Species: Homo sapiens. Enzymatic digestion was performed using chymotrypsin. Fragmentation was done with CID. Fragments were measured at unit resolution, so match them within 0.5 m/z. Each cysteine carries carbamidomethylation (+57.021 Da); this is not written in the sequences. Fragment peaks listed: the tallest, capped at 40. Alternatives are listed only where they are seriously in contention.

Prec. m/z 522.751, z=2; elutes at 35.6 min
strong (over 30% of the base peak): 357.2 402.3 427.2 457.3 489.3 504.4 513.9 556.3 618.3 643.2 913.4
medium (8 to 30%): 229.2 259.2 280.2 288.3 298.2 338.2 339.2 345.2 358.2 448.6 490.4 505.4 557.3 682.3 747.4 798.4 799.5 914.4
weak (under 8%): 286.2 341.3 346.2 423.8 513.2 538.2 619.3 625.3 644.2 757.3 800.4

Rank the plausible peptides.
  (pyro)-QSVEESGGRL, probability 0.99

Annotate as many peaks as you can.
513.9 → parent-H2O++
489.3 → y5
913.4 → b9
556.3 → b5
457.3 → b9++
402.3 → y4
618.3 → y6
643.2 → b6
427.2 → b4
914.4 → b9 iso1
345.2 → y3
490.4 → y5 iso1
747.4 → y7
298.2 → b3
682.3 → b7-H2O
280.2 → b3-H2O
557.3 → b5 iso1
288.3 → y2
619.3 → y6 iso1
757.3 → b8
625.3 → b6-H2O
538.2 → b5-H2O
644.2 → b6 iso1
423.8 → y8++

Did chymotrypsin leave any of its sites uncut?
Zero missed sites.

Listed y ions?
y2, y3, y4, y5, y6, y7 and y8.